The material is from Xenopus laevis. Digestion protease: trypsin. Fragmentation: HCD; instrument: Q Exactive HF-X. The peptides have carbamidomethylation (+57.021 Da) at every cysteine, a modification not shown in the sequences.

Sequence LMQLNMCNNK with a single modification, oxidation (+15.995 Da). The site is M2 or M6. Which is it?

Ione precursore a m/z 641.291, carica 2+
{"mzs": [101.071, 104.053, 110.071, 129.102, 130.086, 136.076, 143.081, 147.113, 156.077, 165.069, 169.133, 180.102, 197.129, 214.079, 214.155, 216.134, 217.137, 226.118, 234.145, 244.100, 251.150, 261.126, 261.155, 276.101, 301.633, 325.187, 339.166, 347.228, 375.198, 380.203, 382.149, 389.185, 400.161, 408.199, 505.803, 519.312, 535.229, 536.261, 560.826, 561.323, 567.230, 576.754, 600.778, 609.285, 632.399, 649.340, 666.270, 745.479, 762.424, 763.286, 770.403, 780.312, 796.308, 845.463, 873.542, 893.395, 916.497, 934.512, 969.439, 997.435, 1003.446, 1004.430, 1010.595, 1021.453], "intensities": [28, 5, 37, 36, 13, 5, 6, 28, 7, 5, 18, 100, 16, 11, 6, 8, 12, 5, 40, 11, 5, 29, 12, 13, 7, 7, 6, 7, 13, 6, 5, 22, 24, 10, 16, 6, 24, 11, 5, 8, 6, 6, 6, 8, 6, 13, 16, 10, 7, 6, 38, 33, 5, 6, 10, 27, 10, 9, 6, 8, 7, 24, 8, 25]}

The peptide is LM(+15.99)QLNMCNNK, with the modification on M2. M2 fits b2 at 261.126, y6 at 780.312 and y7 at 893.395; the alternative, M6, fails to.

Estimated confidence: 99%
Interpreted peaks: 147.11 y1, 261.16 y2, 375.20 y3, 535.23 y4, 666.27 y5, 780.31 y6, 893.40 y7, 1021.45 y8, 261.13 b2, 389.19 b3, 129.10 y1-H2O, 130.09 y1-NH3, 763.29 y6-NH3, 382.15 y6-NH3(2+), 1004.43 y8-NH3, 197.13 b2-CH4SO, 325.19 b3-CH4SO, 101.07 imm. Q, 104.05 imm. M
Probably co-isolated: AAQHQILTAISK (2+), giving 143.08 b2, 234.15 y2, 347.23 y3, 408.20 b4, 519.31 y5, 536.26 b5, 632.40 y6, 649.34 b6, 745.48 y7, 762.42 b7, 873.54 y8, 934.51 b9, 1010.60 y9